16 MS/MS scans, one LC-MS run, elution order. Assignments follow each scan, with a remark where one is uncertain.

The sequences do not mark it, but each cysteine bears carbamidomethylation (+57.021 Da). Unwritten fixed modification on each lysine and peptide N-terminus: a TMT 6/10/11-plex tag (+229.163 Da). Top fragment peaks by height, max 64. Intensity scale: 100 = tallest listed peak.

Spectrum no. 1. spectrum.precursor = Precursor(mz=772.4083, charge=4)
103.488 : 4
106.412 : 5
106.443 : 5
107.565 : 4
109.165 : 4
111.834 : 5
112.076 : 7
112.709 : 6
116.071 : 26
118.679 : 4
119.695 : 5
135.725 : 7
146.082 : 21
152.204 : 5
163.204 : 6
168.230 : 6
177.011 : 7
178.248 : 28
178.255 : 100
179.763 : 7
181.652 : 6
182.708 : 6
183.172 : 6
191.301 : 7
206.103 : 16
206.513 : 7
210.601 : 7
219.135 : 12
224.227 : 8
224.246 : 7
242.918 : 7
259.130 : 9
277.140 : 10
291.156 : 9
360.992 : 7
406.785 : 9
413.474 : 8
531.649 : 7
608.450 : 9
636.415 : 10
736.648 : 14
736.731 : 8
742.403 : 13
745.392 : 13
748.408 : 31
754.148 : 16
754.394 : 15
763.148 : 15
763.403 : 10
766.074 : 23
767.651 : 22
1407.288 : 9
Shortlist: unassigned

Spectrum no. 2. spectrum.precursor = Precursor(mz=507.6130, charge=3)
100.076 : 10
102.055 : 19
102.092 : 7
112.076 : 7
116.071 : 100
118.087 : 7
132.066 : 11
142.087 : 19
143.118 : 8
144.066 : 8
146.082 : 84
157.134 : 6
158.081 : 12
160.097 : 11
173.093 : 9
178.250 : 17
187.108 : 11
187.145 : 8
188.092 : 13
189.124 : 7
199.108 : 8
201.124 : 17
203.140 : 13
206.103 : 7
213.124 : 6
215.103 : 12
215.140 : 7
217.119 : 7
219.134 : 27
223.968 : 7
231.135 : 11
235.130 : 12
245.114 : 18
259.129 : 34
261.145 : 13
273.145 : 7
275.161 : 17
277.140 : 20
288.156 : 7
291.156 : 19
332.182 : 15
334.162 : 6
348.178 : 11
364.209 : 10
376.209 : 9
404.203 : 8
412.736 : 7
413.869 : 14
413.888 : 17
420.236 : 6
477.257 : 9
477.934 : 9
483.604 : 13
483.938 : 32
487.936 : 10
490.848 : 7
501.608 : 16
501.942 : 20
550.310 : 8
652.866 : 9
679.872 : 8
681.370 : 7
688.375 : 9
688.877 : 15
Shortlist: no reliable match

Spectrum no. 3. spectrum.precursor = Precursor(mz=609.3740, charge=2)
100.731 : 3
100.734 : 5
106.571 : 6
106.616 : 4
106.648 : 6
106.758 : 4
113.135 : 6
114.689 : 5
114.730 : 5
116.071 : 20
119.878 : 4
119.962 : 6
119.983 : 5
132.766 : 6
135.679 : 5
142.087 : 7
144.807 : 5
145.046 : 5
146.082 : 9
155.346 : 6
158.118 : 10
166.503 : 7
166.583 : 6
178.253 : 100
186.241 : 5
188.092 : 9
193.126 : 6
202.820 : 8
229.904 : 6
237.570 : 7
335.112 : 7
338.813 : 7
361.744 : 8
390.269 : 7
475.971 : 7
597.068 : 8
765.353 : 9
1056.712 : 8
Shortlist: not identified

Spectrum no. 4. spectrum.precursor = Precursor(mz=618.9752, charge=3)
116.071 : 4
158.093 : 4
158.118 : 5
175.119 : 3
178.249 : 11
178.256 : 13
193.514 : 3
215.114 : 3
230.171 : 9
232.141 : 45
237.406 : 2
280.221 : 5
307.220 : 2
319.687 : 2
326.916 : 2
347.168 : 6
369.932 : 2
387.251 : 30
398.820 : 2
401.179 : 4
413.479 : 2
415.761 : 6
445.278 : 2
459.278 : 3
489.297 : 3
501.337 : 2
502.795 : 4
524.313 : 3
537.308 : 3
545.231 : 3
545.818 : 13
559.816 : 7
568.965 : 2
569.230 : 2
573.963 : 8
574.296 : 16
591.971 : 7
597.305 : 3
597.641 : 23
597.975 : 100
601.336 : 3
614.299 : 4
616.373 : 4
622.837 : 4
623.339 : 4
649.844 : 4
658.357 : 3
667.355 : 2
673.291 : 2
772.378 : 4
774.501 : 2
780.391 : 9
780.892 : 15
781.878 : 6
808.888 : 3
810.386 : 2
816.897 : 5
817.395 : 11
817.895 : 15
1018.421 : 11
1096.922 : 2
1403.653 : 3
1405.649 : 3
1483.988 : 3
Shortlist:
1) KADGSSNM(+15.99)NEDGR: secure
PTMs: oxidation on M8
Monoisotopic mass: 1853.8943 Da
Source protein: Putative cell wall binding repeat 2-containing protein (Dhaf_2312, B8FTA9)
Protein's organism: Desulfitobacterium hafniense
Residues whose order the peaks leave open: K1-D3, M8-E10
Fragment annotation:
175.12,y1
232.14,y2
347.17,y3
387.25,b3^2+
415.76,b4^2+
459.28,b5^2+
502.80,b6^2+
559.82,b7^2+
158.09,y1-NH3
215.11,y2-NH3
673.29,y6-CH4SO
1018.42,y10-CH4SO
597.64,prec-CH4SO^3+
230.17,cleaved tag

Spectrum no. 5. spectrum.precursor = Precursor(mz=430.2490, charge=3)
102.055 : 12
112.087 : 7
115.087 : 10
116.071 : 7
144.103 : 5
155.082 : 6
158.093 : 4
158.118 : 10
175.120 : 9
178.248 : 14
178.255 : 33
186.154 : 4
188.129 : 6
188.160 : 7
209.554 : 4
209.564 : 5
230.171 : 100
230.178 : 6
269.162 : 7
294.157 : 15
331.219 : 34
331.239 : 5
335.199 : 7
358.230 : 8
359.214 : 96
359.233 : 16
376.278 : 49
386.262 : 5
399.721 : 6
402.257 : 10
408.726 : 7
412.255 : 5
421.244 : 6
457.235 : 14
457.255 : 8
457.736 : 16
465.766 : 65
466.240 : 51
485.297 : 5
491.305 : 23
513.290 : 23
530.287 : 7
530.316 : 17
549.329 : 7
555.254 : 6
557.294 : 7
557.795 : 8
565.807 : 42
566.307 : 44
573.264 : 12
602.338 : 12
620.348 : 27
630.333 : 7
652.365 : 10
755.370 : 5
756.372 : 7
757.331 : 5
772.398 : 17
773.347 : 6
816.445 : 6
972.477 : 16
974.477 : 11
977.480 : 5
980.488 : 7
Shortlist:
1) EPGREDK: favoured
Fragment annotation:
376.28,y1
491.31,y2
620.35,y3
465.77,y6^2+
359.21,b1
513.29,b3
335.20,b4^2+
399.72,b5^2+
457.24,b6^2+
602.34,y3-H2O
816.45,y5-NH3
408.73,y5-NH3^2+
457.26,y6-NH3^2+
652.37,b4-NH3
331.22,a1
485.30,a3
555.25,int(PGRED)
102.06,immonium E
112.09,immonium R-NH3
230.17,cleaved tag

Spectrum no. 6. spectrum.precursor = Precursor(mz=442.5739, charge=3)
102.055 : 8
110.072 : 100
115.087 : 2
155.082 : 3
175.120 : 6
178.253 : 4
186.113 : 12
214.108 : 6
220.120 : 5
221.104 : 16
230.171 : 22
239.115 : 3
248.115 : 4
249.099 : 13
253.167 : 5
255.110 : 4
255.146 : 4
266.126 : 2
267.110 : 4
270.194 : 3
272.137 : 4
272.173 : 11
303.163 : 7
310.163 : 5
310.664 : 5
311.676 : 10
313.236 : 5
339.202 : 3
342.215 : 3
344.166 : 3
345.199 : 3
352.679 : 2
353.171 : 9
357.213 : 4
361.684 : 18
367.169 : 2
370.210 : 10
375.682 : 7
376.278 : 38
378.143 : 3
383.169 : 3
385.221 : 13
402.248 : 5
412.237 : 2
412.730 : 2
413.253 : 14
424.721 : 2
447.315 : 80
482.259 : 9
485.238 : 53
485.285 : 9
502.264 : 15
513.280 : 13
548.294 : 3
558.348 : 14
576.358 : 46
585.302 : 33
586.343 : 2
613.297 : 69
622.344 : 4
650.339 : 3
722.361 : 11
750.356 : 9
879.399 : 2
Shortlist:
1) EEDFEAK: outside chance
Fragment annotation:
376.28,y1
447.32,y2
576.36,y3
750.36,b4
879.40,b5
558.35,y3-H2O
722.36,a4
102.06,immonium E
230.17,cleaved tag

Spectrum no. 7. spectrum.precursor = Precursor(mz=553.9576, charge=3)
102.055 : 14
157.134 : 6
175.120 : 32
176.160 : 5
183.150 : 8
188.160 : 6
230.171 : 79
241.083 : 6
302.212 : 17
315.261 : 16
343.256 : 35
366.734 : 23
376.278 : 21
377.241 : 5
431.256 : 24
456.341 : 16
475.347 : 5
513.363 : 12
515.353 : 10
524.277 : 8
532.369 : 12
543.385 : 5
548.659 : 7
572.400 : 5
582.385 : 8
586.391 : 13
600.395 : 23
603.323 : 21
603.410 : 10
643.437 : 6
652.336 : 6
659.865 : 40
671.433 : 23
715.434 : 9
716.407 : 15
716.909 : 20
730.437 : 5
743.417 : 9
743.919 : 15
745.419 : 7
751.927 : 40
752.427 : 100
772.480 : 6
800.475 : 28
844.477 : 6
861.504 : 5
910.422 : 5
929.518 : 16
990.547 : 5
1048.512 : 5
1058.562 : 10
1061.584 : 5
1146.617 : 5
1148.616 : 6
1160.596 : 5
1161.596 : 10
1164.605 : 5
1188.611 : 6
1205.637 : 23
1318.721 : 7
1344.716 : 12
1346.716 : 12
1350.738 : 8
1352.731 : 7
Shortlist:
1) FM(+15.99)QEEM(+15.99)AGVK: probable
PTMs: oxidation on M2 and oxidation on M6
Monoisotopic mass: 1658.8414 Da
Source protein: Glycosyl transferase group 1 (Dhaf_4499, B8FWK2)
Protein's organism: Desulfitobacterium hafniense
Residues whose order the peaks leave open: none
Fragment annotation:
376.28,y1
475.35,y2
532.37,y3
603.41,y4
377.24,b1
524.28,b2
652.34,b3
910.42,b5
102.06,immonium E
230.17,cleaved tag
Probable second peptide in the scan: LIGSAEEEAKR/3 at m/z 554.33, with y1 175.12, b2 456.34, b3 513.36, b4 600.40, b5 671.43, b6 800.48, y5 861.50, b7 929.52, y6 990.55, b8 1058.56, y7 1061.58, y8 1148.62, y9 1205.64, y10 1318.72

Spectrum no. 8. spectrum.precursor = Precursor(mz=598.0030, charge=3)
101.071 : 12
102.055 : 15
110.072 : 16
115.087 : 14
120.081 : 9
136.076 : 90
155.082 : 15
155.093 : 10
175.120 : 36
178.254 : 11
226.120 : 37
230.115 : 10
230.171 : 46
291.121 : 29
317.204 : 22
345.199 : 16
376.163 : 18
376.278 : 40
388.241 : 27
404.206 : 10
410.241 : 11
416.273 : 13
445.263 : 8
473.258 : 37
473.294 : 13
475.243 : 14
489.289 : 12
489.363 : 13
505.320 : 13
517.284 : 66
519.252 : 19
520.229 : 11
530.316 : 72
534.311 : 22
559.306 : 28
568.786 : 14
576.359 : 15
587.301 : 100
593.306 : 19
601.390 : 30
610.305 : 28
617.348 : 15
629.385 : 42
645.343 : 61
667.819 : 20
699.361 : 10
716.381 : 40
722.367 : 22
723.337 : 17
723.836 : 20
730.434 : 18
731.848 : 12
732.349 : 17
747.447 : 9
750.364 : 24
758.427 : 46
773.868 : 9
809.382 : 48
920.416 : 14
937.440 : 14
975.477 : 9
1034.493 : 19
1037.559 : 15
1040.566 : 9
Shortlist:
1) ANGASSAGSLEEIK: uncertain
Fragment annotation:
376.28,y1
489.36,y2
747.45,y4
699.36,b6-H2O
102.06,immonium E
230.17,cleaved tag

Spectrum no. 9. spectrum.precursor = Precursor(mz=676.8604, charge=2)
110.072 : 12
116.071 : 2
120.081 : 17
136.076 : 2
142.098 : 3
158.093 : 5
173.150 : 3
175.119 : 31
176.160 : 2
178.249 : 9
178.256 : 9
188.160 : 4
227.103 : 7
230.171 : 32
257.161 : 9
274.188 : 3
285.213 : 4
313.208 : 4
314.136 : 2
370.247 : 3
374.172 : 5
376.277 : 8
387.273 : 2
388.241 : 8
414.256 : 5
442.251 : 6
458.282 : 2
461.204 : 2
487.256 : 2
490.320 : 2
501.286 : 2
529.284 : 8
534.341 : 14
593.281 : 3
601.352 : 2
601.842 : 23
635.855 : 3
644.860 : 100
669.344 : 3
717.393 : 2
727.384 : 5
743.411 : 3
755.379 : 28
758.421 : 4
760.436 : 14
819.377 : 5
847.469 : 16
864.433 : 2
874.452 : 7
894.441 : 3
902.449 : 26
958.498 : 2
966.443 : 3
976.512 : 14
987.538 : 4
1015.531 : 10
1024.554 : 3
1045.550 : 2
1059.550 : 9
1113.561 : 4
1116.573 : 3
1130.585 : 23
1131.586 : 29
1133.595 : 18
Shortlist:
1) M(+15.99)ESPEFIVR: secure
PTMs: oxidation on M1
Monoisotopic mass: 1351.7009 Da
Source protein: HTH-type transcriptional regulatory protein TyrR (Dhaf_1326, B8G264)
Protein's organism: Desulfitobacterium hafniense
Residues whose order the peaks leave open: P4-E5
Fragment annotation:
175.12,y1
274.19,y2
387.27,y3
534.34,y4
760.44,y6
847.47,y7
976.51,y8
593.28,b3
819.38,b5
966.44,b6
158.09,y1-NH3
257.16,y2-NH3
370.25,y3-NH3
743.41,y6-NH3
958.50,y8-H2O
442.25,b2-CH4SO
529.28,b3-CH4SO
755.38,b5-CH4SO
902.45,b6-CH4SO
1015.53,b7-CH4SO
644.86,prec-CH4SO^2+
314.14,int(ESP)
374.17,int(PEF)
461.20,int(SPEF)
487.26,int(PEFI)
120.08,immonium F
230.17,cleaved tag

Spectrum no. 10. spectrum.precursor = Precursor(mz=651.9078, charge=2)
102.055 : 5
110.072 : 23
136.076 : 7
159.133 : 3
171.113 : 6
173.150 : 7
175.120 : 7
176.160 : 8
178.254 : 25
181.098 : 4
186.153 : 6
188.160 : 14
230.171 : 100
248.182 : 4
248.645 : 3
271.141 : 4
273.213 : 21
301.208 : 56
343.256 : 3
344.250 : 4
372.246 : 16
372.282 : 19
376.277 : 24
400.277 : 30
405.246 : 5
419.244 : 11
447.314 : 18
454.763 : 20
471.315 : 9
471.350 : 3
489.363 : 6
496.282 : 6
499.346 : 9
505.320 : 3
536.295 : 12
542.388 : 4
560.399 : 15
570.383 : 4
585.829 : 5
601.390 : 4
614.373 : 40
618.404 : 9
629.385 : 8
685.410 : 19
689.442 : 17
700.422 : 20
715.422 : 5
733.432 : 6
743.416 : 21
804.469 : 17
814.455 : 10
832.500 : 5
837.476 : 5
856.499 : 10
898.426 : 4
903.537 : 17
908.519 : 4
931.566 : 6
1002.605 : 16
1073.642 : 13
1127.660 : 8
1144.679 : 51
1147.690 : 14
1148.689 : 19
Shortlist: not identified

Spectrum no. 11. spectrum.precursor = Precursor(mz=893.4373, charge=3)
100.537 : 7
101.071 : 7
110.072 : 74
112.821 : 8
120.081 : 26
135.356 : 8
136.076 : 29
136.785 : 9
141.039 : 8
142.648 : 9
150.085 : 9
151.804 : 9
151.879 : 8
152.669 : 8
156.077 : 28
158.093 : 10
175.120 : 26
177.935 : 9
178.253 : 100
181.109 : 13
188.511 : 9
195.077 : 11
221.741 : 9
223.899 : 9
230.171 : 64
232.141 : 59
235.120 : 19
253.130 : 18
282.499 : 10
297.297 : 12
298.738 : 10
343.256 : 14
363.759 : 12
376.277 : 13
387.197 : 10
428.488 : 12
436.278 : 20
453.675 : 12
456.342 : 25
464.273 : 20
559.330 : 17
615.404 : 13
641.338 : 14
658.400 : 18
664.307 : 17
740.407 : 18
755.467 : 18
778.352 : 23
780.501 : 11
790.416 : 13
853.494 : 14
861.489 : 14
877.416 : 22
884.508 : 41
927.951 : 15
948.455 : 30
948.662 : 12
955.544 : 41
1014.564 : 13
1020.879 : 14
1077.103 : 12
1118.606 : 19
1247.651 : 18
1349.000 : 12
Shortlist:
1) LLGNQEAYEQM(+15.99)AHAVNPYGDGR: secure
PTMs: oxidation on M11
Monoisotopic mass: 2677.2758 Da
Source protein: UDP-N-acetylglucosamine 2-epimerase (non-hydrolyzing) (Dhaf_4822, B8FZ65)
Protein's organism: Desulfitobacterium hafniense
Residues whose order the peaks leave open: G3-Q5, Q10-H13, P17-D20
Fragment annotation:
175.12,y1
232.14,y2
664.31,y6
778.35,y7
877.42,y8
948.46,y9
343.26,b1
456.34,b2
755.47,b5
884.51,b6
955.54,b7
1118.61,b8
1247.65,b9
158.09,y1-NH3
101.07,immonium Q
110.07,immonium H
136.08,immonium Y
230.17,cleaved tag

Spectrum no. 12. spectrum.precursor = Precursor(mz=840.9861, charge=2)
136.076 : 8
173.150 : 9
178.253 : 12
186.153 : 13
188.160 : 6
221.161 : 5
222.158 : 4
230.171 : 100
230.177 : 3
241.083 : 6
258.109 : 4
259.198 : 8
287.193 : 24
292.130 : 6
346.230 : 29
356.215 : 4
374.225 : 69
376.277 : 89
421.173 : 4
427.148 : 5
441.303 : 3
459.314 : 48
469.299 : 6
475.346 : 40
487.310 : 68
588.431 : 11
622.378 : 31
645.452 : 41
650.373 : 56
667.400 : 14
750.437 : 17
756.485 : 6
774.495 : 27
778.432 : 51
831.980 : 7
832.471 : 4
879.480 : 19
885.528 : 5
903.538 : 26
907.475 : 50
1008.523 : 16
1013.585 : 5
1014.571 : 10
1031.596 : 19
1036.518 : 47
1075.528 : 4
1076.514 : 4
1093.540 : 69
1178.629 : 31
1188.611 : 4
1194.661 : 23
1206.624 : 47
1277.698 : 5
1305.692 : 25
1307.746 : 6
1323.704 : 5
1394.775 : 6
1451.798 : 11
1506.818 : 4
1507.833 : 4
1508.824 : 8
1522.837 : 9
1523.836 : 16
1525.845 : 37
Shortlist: unassigned

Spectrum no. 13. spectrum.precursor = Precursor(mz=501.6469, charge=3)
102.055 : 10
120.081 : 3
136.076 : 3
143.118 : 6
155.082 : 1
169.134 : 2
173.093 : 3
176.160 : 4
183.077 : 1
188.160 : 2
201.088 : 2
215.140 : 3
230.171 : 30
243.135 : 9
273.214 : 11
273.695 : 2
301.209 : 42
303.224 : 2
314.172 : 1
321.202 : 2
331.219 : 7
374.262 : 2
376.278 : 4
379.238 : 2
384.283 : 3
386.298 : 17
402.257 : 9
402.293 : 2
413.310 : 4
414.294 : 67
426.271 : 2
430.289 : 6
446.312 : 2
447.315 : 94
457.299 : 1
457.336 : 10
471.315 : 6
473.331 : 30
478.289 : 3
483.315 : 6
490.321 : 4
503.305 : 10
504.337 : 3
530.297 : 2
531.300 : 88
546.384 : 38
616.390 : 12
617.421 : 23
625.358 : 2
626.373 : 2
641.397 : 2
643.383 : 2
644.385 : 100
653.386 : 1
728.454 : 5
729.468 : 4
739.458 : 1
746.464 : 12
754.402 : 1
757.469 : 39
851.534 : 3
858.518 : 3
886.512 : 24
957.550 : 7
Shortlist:
1) SVDLLIAEGK: uncertain
Fragment annotation:
376.28,y1
746.46,y5
531.30,b3
644.39,b4
757.47,b5
728.45,y5-H2O
626.37,b4-H2O
739.46,b5-H2O
503.31,a3
616.39,a4
314.17,int(IAE)
102.06,immonium E
230.17,cleaved tag

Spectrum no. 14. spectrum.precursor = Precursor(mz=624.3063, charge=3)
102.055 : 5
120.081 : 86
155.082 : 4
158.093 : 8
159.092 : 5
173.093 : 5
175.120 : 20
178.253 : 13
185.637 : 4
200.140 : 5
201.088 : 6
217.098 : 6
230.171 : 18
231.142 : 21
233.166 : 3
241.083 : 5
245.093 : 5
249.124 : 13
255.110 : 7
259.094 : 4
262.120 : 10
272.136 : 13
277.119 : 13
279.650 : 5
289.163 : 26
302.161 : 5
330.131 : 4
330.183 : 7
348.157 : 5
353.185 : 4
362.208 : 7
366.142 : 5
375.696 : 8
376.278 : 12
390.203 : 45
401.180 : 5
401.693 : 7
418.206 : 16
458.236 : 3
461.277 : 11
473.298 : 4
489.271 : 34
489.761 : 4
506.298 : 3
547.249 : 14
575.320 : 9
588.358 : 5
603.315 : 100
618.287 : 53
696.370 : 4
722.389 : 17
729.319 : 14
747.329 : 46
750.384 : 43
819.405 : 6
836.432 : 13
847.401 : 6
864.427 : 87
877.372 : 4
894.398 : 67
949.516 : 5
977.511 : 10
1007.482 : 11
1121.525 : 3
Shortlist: unidentified

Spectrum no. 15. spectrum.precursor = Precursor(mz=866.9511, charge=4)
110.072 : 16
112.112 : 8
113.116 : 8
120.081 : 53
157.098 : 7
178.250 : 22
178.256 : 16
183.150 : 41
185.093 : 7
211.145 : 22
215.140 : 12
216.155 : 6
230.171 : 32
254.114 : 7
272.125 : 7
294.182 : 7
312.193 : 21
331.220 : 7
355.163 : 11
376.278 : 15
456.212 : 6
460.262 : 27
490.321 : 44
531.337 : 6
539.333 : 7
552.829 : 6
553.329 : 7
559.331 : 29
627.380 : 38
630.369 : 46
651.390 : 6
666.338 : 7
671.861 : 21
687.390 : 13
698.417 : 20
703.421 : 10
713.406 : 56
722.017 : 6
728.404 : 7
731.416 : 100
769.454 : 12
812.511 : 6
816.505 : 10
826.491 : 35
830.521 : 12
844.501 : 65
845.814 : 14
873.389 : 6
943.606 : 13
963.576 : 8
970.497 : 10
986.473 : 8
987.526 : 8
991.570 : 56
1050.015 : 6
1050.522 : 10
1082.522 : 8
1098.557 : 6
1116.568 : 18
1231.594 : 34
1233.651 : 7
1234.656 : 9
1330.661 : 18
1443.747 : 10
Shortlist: none found

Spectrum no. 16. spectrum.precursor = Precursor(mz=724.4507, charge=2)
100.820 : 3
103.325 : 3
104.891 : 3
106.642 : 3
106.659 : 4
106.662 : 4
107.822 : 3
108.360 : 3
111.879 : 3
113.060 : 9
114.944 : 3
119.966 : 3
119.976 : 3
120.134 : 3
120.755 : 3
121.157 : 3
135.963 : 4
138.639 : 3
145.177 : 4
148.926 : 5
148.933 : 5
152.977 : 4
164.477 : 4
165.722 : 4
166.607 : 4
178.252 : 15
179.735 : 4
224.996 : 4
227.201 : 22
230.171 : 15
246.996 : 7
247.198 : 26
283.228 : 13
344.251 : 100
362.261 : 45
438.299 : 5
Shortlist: unassigned

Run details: This one is from Desulfitobacterium hafniense DCB-2. Protein digestion was performed with trypsin. Mass spectrometer Orbitrap Fusion Lumos, fragmentation HCD.